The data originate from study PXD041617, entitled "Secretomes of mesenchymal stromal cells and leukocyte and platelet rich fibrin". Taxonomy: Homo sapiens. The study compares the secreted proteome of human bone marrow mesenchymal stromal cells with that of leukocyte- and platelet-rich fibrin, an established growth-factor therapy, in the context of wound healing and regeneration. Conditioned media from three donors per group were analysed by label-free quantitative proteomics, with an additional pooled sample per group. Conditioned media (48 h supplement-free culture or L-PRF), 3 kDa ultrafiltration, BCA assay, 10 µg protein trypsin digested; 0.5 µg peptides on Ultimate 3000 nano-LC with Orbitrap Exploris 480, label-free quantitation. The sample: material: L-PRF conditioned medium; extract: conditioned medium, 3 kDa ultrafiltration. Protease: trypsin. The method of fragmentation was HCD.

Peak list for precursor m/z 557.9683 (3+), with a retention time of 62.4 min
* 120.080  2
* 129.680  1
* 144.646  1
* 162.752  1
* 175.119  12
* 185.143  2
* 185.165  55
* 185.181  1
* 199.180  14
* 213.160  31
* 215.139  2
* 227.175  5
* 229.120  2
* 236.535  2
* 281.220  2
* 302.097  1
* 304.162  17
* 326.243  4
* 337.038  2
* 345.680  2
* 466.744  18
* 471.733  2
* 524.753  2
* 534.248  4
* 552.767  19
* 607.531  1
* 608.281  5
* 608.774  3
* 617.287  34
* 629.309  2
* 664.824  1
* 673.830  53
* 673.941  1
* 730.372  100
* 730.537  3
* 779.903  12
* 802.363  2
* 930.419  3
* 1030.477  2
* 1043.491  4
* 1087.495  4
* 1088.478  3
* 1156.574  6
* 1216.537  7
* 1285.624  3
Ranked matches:
1) LVIIEGDLERTEER [confident]
Chemical formula: C71H122N20O26
Theoretical neutral mass: 1670.8839 Da
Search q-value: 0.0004
Source protein: Tropomyosin alpha-3 chain (TPM3, P06753)
Organism: Homo sapiens
Residues whose order the peaks leave open: G6-D7, L8-E9, T11-E12
What each peak is: 175.12 -> y1, 304.16 -> y2, 534.25 -> y4, 345.68 -> y5^2, 466.74 -> y7^2, 552.77 -> y9^2, 617.29 -> y10^2, 673.83 -> y11^2, 730.37 -> y12^2, 779.90 -> y13^2, 213.16 -> b2, 326.24 -> b3, 802.36 -> y6-NH3, 1030.48 -> y8-NH3, 1087.50 -> y9-NH3, 1216.54 -> y10-NH3, 608.28 -> y10-H2O^2, 608.77 -> y10-NH3^2, 664.82 -> y11-H2O^2, 185.17 -> a2, 199.18 -> int(II-CO), 227.18 -> int(II), 229.12 -> int(DL), 302.10 -> int(EGD)